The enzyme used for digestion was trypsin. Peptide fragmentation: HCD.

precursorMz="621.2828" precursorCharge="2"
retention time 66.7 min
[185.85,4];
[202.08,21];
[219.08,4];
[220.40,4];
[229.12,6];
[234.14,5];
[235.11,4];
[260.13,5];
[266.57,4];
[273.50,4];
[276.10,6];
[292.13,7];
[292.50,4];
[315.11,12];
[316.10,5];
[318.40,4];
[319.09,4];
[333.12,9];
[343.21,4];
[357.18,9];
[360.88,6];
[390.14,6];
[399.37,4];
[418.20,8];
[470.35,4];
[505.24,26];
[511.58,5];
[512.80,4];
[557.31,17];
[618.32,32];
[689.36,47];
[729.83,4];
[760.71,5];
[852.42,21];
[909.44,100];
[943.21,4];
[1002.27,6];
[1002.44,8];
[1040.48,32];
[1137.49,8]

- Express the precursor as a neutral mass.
  Computed: 1240.551 Da. Method: (m/z − 1.00728) × 2.

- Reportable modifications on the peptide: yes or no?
  No, none.

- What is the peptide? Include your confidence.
  NSMGYALSGGER
Est. probability: 0.99

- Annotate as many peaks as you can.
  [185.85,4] none;
[202.08,21] b2;
[219.08,4] internal SM;
[220.40,4] none;
[229.12,6] none;
[234.14,5] none;
[235.11,4] internal YA;
[260.13,5] none;
[266.57,4] none;
[273.50,4] none;
[276.10,6] internal SMG;
[292.13,7] internal GYA;
[292.50,4] none;
[315.11,12] b3-H2O;
[316.10,5] b3-NH3;
[318.40,4] none;
[319.09,4] none;
[333.12,9] b3;
[343.21,4] none;
[357.18,9] none;
[360.88,6] none;
[390.14,6] b4;
[399.37,4] none;
[418.20,8] y4;
[470.35,4] none;
[505.24,26] y5;
[511.58,5] none;
[512.80,4] none;
[557.31,17] none;
[618.32,32] y6;
[689.36,47] y7;
[729.83,4] none;
[760.71,5] none;
[852.42,21] y8;
[909.44,100] y9;
[943.21,4] none;
[1002.27,6] none;
[1002.44,8] none;
[1040.48,32] y10;
[1137.49,8] none